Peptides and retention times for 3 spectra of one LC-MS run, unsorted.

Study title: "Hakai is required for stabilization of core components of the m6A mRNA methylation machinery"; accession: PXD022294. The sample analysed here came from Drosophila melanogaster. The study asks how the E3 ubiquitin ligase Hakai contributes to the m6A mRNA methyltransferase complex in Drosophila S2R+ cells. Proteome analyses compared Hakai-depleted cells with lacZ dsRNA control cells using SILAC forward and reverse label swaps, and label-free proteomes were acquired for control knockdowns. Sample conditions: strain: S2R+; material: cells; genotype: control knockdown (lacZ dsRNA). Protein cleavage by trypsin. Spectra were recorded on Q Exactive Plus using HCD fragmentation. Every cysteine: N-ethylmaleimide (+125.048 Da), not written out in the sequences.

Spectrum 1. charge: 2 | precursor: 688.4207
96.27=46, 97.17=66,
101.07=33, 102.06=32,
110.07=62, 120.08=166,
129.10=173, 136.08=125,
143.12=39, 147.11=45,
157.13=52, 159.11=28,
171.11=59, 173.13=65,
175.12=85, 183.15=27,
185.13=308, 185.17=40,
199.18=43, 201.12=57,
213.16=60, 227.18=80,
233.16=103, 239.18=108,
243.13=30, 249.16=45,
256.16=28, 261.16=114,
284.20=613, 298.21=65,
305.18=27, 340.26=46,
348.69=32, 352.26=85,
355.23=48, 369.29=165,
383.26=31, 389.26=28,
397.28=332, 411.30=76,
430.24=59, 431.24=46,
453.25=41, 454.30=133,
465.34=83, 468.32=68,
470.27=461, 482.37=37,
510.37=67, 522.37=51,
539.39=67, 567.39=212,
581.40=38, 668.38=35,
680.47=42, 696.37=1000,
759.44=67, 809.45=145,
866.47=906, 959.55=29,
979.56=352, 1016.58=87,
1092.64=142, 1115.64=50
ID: LAVLLGLPQ(deam)PPTR 98%
Identified fragments:
96.27=46 none, 97.17=66 none,
101.07=33 none, 102.06=32 none,
110.07=62 none, 120.08=166 none,
129.10=173 none, 136.08=125 none,
143.12=39 internal-AV-CO, 147.11=45 none,
157.13=52 a2, 159.11=28 none,
171.11=59 internal-AV, 173.13=65 none,
175.12=85 y1, 183.15=27 none,
185.13=308 b2, 185.17=40 internal-VL-CO,
199.18=43 internal-LL-CO, 201.12=57 none,
213.16=60 internal-VL, 227.18=80 internal-LL,
233.16=103 none, 239.18=108 none,
243.13=30 none, 249.16=45 none,
256.16=28 none, 261.16=114 none,
284.20=613 b3, 298.21=65 none,
305.18=27 none, 340.26=46 none,
348.69=32 y6 2+, 352.26=85 none,
355.23=48 none, 369.29=165 a4,
383.26=31 internal-VLLG, 389.26=28 none,
397.28=332 b4, 411.30=76 none,
430.24=59 none, 431.24=46 none,
453.25=41 y4-NH3, 454.30=133 none,
465.34=83 none, 468.32=68 none,
470.27=461 y4, 482.37=37 a5,
510.37=67 b5, 522.37=51 none,
539.39=67 a6, 567.39=212 b6,
581.40=38 none, 668.38=35 none,
680.47=42 b7, 696.37=1000 y6,
759.44=67 none, 809.45=145 y7,
866.47=906 y8, 959.55=29 none,
979.56=352 y9, 1016.58=87 none,
1092.64=142 y10, 1115.64=50 none
tR = 182.7 min

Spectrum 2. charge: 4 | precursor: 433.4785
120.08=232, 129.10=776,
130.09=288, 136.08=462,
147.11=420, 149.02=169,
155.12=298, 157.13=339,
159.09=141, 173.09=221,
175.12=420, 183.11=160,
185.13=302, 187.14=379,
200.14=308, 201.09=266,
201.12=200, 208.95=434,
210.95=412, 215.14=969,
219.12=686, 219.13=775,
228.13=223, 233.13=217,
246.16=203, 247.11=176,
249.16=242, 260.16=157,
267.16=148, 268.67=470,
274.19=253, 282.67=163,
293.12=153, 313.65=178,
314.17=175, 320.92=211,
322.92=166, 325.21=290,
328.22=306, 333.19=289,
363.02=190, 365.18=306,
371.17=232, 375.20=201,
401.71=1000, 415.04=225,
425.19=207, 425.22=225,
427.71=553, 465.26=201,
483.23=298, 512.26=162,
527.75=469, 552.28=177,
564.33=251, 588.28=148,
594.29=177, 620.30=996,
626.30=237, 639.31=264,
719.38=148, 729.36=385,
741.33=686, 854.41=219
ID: KHQAVLAEIN(deam)NHEAR 99%
Identified fragments:
120.08=232 none, 129.10=776 none,
130.09=288 none, 136.08=462 none,
147.11=420 none, 149.02=169 none,
155.12=298 none, 157.13=339 none,
159.09=141 none, 173.09=221 none,
175.12=420 y1, 183.11=160 none,
185.13=302 none, 187.14=379 none,
200.14=308 none, 201.09=266 none,
201.12=200 none, 208.95=434 none,
210.95=412 none, 215.14=969 none,
219.12=686 none, 219.13=775 none,
228.13=223 none, 233.13=217 b4 2+,
246.16=203 y2, 247.11=176 none,
249.16=242 none, 260.16=157 none,
267.16=148 none, 268.67=470 none,
274.19=253 none, 282.67=163 b5 2+,
293.12=153 none, 313.65=178 y5 2+,
314.17=175 internal-LAE, 320.92=211 none,
322.92=166 none, 325.21=290 none,
328.22=306 none, 333.19=289 none,
363.02=190 none, 365.18=306 none,
371.17=232 y6 2+, 375.20=201 y3,
401.71=1000 none, 415.04=225 none,
425.19=207 none, 425.22=225 none,
427.71=553 y7 2+, 465.26=201 b4,
483.23=298 y8-H2O 2+, 512.26=162 y4,
527.75=469 y9 2+, 552.28=177 none,
564.33=251 b5, 588.28=148 none,
594.29=177 none, 620.30=996 none,
626.30=237 y5, 639.31=264 none,
719.38=148 none, 729.36=385 none,
741.33=686 y6, 854.41=219 y7
tR = 52.2 min

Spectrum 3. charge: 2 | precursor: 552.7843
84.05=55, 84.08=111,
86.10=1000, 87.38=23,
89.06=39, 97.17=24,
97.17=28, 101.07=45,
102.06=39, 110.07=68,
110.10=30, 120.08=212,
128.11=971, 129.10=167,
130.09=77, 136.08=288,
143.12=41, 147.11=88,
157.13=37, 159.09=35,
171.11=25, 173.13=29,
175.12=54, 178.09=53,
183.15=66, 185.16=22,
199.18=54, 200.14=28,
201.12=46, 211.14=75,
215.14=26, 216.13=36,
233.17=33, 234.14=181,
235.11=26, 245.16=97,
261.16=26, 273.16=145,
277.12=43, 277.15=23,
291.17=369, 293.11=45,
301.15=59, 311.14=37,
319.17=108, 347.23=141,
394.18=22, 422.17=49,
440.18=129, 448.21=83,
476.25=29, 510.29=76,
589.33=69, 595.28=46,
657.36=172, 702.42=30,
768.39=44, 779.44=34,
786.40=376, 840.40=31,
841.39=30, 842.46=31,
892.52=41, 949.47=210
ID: (ac)-LYEFYLSK 85%
Identified fragments:
84.05=55 immonium E-H2O, 84.08=111 immonium K-NH3,
86.10=1000 immonium L/I, 87.38=23 none,
89.06=39 none, 97.17=24 none,
97.17=28 none, 101.07=45 none,
102.06=39 immonium E, 110.07=68 none,
110.10=30 none, 120.08=212 immonium F,
128.11=971 a1, 129.10=167 y1-H2O,
130.09=77 y1-NH3, 136.08=288 immonium Y,
143.12=41 none, 147.11=88 y1,
157.13=37 none, 159.09=35 none,
171.11=25 none, 173.13=29 internal-LS-CO,
175.12=54 none, 178.09=53 none,
183.15=66 none, 185.16=22 none,
199.18=54 none, 200.14=28 none,
201.12=46 internal-LS, 211.14=75 none,
215.14=26 none, 216.13=36 y2-H2O,
233.17=33 none, 234.14=181 y2,
235.11=26 none, 245.16=97 none,
261.16=26 none, 273.16=145 none,
277.12=43 internal-EF, 277.15=23 internal-YL,
291.17=369 a2, 293.11=45 internal-YE,
301.15=59 b2-H2O, 311.14=37 internal-FY,
319.17=108 b2, 347.23=141 y3,
394.18=22 none, 422.17=49 internal-YEF-H2O,
440.18=129 internal-YEF, 448.21=83 b3,
476.25=29 none, 510.29=76 y4,
589.33=69 none, 595.28=46 b4,
657.36=172 y5, 702.42=30 none,
768.39=44 y6-H2O, 779.44=34 none,
786.40=376 y6, 840.40=31 none,
841.39=30 none, 842.46=31 none,
892.52=41 none, 949.47=210 y7
tR = 174.5 min